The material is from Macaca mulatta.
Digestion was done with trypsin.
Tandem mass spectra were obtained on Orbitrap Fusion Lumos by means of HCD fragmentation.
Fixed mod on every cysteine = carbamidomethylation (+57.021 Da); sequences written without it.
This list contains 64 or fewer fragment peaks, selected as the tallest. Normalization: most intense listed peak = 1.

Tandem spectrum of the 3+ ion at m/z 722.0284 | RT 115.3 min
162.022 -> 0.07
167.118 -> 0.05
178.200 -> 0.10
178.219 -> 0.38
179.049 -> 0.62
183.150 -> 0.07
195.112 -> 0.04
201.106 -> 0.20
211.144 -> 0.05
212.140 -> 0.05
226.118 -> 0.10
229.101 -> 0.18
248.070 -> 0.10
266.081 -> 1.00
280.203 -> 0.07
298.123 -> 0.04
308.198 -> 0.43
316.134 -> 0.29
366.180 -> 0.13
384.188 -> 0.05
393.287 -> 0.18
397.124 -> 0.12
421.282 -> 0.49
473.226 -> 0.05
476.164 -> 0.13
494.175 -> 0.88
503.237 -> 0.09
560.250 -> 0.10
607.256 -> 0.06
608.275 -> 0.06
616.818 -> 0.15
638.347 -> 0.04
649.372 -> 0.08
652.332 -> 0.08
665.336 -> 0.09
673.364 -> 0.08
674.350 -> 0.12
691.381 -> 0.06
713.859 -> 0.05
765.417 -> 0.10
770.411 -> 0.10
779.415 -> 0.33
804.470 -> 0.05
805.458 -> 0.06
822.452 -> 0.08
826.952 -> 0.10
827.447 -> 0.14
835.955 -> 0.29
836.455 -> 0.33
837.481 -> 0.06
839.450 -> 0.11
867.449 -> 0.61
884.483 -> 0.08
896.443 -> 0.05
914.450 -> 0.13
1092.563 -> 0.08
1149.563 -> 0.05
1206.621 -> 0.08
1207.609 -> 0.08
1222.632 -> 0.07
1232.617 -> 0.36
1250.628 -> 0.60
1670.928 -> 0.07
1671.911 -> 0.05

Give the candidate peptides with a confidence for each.
* DHLHGPPLPQGTPPLLPMSC, probability 99%

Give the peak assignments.
y1 179.049, y2 266.081, y3 397.124, y4 494.175, y5 607.256, y8 914.450, b3 366.180, b4 503.237, b8 867.449, b10 1092.563, b12 1250.628, b13++ 674.350, b15++ 779.415, b16++ 835.955, b17++ 884.483, y2-H2O 248.070, y4-H2O 476.164, y8-H2O 896.443, b12-H2O 1232.617, b12-H2O++ 616.818, b13-H2O++ 665.336, b14-H2O++ 713.859, b15-H2O++ 770.411, b16-H2O++ 826.952, b16-NH3++ 827.447, a8 839.450, a12 1222.632, PP-CO internal 167.118, PL-CO internal 183.150, PP internal 195.112, PM-CO internal 201.106, PL internal 211.144, PQ internal 226.118, PM internal 229.101, PMS-H2O internal 298.123, PPL internal 308.198, PMS internal 316.134, PQGT internal 384.188, PPLL internal 421.282, PPLLPM internal 649.372, b16++ isotope 836.455

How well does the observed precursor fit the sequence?
The error is +1.3 ppm, given a calculated m/z of 722.0274.